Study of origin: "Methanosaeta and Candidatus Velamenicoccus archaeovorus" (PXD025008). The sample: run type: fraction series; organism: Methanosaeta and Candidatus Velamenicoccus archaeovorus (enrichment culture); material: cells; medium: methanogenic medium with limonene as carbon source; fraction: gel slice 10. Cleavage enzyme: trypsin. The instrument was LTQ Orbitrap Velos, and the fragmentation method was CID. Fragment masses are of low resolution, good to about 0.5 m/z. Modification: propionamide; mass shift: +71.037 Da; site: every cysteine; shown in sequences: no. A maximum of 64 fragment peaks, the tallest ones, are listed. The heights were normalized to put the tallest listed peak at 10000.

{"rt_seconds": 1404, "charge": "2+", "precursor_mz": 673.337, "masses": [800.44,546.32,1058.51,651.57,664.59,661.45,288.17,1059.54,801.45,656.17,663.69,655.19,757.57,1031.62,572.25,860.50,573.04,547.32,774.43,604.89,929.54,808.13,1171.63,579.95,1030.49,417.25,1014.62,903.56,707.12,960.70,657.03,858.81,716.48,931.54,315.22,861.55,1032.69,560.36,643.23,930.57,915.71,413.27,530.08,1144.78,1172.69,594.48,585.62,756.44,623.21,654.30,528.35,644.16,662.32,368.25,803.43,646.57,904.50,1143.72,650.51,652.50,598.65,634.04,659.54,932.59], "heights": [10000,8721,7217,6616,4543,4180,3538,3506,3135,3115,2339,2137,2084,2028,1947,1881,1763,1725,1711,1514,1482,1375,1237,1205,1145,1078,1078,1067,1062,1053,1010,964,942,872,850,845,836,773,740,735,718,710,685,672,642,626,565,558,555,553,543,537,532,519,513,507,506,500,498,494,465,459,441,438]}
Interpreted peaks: 288.17 y2 +LR, 417.25 y3 +E, 546.32 y4 +E, 661.45 y5 +D, 774.43 y6 +I, 903.56 y7 +E, 1031.62 y8 +Q, 594.48 y9^2 +R, 315.22 b3 +TGR, 572.25 b5 +QE, 800.44 b7 +ID, 929.54 b8 +E, 1058.51 b9 +E, 1171.63 b10 +L, 528.35 y4-H2O, 756.44 y6-H2O, 1030.49 a9, 664.59 p-H2O^2, 547.32 y4+i, 662.32 y5+i, 801.45 b7+i, 904.50 y7+i, 930.57 b8+i, 1032.69 y8+i, 1059.54 b9+i, 1172.69 b10+i
First choice: TGRQEIDEELR, probability 0.99
Calculated monoisotopic mass: 1344.6634 Da; Bond coverage: 9 of 10